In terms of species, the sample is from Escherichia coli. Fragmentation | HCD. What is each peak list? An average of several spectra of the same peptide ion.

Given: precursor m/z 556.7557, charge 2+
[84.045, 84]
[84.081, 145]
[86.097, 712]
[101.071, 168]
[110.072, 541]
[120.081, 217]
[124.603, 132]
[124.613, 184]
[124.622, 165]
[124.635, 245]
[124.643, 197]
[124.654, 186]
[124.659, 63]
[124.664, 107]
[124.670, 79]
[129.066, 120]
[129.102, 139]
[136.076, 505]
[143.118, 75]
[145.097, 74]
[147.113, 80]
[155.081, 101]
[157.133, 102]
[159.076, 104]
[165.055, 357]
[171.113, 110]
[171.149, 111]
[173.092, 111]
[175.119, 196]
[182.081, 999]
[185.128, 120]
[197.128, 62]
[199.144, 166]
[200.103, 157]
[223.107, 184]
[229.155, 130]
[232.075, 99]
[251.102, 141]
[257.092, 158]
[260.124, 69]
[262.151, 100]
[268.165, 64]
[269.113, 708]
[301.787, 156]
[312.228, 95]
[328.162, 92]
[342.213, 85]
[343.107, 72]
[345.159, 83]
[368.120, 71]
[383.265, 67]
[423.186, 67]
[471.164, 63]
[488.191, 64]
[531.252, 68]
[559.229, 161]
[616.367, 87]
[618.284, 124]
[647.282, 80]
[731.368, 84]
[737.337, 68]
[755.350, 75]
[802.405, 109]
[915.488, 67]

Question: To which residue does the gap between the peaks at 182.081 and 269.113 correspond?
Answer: The gap comes to 87.032. The residue that fits is serine (S), residue mass 87.032.

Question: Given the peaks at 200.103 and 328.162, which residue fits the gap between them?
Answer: The gap amounts to 128.059; the matching residue is glutamine (Q) at residue mass 128.059.

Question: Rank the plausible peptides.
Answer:
  AGAQC(cam)AITASY, secure

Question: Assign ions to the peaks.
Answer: y1 182.081 | y2 269.113 | b2 129.066 | b3 200.103 | b4 328.162 | b5 488.191 | b6 559.229 | y2-H2O 251.102 | y4-H2O 423.186 | b5-NH3 471.164 | b8-H2O 755.350 | a2 101.071 | internal TAS 260.124 | internal C(cam)AI 345.159 | immonium Q-NH3 84.045 | immonium L/I 86.097 | immonium Y 136.076

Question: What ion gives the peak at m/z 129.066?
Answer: The peak at m/z 129.066 is b2: the first 2 residues (AG), charge 1+.

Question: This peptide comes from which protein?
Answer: Homocysteine S-methyltransferase (mmuM, Q47690), residues 61 to 71.

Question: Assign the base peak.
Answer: The annotation at m/z 182.081 is y1, which stands for the last residue (Y), charge 1+.